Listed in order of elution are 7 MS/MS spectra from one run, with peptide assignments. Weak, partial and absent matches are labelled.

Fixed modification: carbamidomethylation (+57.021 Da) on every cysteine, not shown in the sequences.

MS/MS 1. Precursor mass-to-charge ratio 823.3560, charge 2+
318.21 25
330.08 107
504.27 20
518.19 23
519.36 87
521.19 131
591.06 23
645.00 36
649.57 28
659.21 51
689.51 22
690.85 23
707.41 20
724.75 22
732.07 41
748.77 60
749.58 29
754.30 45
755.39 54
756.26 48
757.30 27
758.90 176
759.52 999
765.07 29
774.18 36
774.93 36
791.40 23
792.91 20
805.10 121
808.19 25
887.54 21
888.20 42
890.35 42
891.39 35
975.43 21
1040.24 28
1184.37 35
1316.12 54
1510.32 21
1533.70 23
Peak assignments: no ion series assigned
First choice: unassigned

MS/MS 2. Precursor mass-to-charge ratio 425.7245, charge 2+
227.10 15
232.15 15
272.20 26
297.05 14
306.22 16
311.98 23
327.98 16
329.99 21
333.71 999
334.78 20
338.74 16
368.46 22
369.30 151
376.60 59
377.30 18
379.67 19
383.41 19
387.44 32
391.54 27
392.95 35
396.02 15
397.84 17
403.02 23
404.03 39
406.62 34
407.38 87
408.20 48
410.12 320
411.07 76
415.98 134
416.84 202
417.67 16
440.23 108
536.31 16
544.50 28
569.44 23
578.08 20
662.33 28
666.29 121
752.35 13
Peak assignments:
- y2, 272.20
- y4, 440.23
- y5, 569.44
- y6, 666.29
- y6++, 333.71
- y7++, 369.30
- parent-H2O++, 416.84
First choice: (+42.01)-AAPEPAPR
Assignment confidence: very likely
Mods: acetylation on the N-terminus
Molecular formula: C37H59N11O12
Organism: Mus musculus

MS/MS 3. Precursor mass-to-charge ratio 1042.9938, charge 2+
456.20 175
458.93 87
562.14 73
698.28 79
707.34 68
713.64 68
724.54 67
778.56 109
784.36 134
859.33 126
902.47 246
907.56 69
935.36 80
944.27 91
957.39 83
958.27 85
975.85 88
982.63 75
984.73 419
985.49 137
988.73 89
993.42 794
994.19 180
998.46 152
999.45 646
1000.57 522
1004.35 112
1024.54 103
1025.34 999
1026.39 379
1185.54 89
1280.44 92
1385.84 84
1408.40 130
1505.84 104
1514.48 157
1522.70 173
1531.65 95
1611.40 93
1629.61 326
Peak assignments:
- y4, 456.20
- y7, 784.36
- y9, 998.46
- y14, 1522.70
- y17++, 902.47
- b15, 1629.61
- b7-H3PO4, 707.34
- b15-H3PO4, 1531.65
First choice: S(+79.97)NPAINQGPQTIAQEPPSR
Assignment confidence: very likely
Mods: phosphorylation on S1
Molecular formula: C84H138N27O33P
Organism: Mus musculus

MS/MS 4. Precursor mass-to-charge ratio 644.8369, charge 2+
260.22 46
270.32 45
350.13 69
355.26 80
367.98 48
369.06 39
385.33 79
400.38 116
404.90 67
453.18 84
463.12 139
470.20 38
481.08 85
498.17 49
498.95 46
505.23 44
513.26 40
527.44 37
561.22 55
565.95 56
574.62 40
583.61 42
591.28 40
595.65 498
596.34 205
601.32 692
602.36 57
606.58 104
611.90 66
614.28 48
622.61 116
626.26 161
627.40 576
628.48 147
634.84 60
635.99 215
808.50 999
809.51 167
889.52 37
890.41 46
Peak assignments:
- y3, 400.38
- y4, 513.26
- y5, 614.28
- y7, 808.50
- y7++, 404.90
- b3, 367.98
- b4, 481.08
- b8, 889.52
- b3-H3PO4, 270.32
- b3-H2O, 350.13
- b4-H2O, 463.12
- a4, 453.18
- parent-H3PO4++, 595.65
- parent-H2O++, 635.99
- y7 iso1, 809.51
First choice: S(+79.97)LSLPPTLPQR
Assignment confidence: likely
Runners-up: SLS(+79.97)LPPTLPQR [long shot]
Too few site-determining ions to place the modification firmly.
Organism: Mus musculus

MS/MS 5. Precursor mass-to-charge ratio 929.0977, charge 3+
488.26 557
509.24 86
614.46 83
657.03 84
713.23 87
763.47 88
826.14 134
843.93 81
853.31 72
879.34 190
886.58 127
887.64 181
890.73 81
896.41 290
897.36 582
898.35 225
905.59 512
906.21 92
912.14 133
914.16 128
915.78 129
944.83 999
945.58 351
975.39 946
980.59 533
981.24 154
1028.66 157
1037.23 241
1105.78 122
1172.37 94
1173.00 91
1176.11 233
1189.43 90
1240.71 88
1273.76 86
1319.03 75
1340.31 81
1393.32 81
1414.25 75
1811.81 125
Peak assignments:
- y9, 975.39
- y9++, 488.26
- y16++, 853.31
- y18++, 944.83
- y19++, 980.59
- y20++, 1037.23
- b8, 713.23
- b9, 826.14
- b10, 897.36
- b19++, 906.21
- y16-H2O++, 843.93
- b10-H2O, 879.34
- b10 iso1, 898.35
First choice: AGSGEDPVLAPSGT(+79.97)PPPSIPPDETFGGR
Assignment confidence: likely
Runners-up: AGSGEDPVLAPS(+79.97)GTPPPSIPPDETFGGR [long shot]
Too few site-determining ions to place the modification firmly.
Organism: Mus musculus

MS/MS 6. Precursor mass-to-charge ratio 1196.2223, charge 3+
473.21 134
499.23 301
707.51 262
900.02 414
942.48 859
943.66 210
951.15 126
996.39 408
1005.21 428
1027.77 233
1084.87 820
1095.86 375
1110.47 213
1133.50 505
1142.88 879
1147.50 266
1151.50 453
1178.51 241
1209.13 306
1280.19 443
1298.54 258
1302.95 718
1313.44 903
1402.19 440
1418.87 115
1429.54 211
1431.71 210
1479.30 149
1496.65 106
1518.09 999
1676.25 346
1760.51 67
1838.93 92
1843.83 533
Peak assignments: no ion series assigned
First choice: not identified

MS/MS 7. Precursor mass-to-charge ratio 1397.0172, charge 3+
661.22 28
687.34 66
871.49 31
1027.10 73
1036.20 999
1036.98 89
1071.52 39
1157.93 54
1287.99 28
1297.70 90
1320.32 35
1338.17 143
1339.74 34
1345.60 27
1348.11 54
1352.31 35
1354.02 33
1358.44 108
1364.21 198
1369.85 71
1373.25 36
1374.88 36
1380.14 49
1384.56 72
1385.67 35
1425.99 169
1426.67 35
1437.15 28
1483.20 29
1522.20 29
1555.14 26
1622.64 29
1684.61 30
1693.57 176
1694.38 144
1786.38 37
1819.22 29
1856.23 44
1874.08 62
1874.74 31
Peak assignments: no ion series assigned
First choice: not identified

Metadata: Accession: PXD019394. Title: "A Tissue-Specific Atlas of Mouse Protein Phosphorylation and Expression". Organism: Mus musculus. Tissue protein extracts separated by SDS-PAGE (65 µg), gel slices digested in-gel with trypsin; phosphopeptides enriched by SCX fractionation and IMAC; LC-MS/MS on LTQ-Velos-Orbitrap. The sample: run type: fraction series; material: testis; extract: phosphopeptides, SCX-IMAC enrichment; fraction: 3. The digesting enzyme was trypsin. Ions fragmented via CID. Fragments were measured at unit resolution, so match them within 0.5 m/z.